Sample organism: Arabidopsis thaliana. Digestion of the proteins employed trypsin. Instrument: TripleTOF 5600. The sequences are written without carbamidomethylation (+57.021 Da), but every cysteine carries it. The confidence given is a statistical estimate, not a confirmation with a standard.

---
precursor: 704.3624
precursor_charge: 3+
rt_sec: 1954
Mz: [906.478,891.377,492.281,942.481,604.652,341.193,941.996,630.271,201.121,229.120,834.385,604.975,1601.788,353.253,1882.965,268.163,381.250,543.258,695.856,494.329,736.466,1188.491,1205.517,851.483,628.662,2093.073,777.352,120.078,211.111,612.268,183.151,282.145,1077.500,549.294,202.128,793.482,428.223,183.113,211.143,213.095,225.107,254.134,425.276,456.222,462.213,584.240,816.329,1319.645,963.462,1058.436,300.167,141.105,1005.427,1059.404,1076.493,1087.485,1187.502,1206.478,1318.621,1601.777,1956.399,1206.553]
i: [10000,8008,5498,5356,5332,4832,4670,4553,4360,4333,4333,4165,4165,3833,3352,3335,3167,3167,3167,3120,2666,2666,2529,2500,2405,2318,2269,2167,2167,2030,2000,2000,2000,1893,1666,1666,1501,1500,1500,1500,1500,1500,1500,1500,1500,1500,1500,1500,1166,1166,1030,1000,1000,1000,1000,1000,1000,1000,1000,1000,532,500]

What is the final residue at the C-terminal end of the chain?
Lysine [K].

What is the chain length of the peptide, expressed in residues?
Length: 21 residues.

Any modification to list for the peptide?
Nope.

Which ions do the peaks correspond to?
* 341.193 = y3
* 456.222 = y4
* 543.258 = y5
* 777.352 = y7
* 834.385 = y8
* 1076.493 = y11
* 1205.517 = y12
* 1318.621 = y13
* 1601.788 = y16
* 906.478 = y18 2+
* 604.652 = y18 3+
* 1882.965 = y19
* 941.996 = y19 2+
* 229.120 = b2
* 793.482 = b8
* 612.268 = y6-H2O
* 1187.502 = y12-H2O
* 1188.491 = y12-NH3
* 211.111 = b2-H2O
* 282.145 = b3-H2O
* 492.281 = b5-H2O
* 549.294 = b6-H2O
* 201.121 = a2
* 381.250 = int(VAPL)
* 120.078 = immonium F

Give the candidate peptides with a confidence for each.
{"EVAPLGLLIENAGGFSSDGHK": 0.99}